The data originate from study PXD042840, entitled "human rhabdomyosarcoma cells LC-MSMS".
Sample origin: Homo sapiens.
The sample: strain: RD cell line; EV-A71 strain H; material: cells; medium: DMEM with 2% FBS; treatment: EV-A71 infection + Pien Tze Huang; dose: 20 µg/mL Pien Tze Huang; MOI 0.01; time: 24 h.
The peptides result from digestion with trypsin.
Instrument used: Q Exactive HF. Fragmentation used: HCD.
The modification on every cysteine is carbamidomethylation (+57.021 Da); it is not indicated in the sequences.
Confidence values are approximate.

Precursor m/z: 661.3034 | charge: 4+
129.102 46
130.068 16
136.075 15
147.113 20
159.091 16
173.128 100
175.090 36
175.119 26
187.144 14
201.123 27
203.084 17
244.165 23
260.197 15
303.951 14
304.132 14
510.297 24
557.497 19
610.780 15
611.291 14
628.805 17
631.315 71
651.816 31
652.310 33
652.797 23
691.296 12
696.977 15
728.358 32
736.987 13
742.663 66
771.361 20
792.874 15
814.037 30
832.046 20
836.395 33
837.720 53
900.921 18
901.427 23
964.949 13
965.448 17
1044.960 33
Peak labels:
175.119	y1 +R
611.291	y4 +SWY
631.315	y9(2+)
728.358	y11(2+) +GH
792.874	y12(2+) +E
836.395	y13(2+) +S
900.921	y14(2+) +E
964.949	y15(2+) +Q
1044.960	y16(2+) +C
696.977	y16(3+)
742.663	y17(3+) +H
814.037	y19(3+) +TL
610.780	y19(4+)
837.720	y20(3+) +A
203.084	b2 +MA
304.132	b3 +T
691.296	b12(2+)
175.090	a2
136.075	imm. Y
159.091	imm. W
901.427	y14(2+) 13C
965.448	y15(2+) 13C
Putative peptide: MATLHCQESEGHPRPHYSWYR
Estimated confidence: secure
Mods: only the fixed ones
Formula: C115H164N36O33S2
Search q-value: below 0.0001
Observed mass: 2641.184 Da